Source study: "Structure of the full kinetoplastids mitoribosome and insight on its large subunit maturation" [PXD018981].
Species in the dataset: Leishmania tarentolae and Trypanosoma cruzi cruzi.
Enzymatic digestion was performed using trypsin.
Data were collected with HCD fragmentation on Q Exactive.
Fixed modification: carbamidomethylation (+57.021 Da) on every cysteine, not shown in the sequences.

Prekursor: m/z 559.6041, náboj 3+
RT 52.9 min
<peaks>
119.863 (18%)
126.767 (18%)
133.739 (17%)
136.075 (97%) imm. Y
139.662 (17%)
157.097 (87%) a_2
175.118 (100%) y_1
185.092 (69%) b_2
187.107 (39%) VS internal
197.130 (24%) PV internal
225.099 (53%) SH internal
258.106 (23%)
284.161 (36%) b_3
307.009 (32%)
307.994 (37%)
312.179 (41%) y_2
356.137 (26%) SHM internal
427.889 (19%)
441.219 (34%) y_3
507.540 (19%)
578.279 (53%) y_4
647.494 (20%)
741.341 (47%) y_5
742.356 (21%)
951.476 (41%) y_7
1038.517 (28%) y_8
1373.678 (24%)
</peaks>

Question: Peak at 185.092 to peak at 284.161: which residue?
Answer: Observed difference: 99.069. Matching residue: valine (V). Residue mass: 99.068.

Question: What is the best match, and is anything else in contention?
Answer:
1. SPVSHMSPLYHEHR (99%)

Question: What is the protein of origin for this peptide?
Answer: Uncharacterized protein (LtaPh_2716000, A0A640KLB1, Leishmania tarentolae), residues 20 to 33.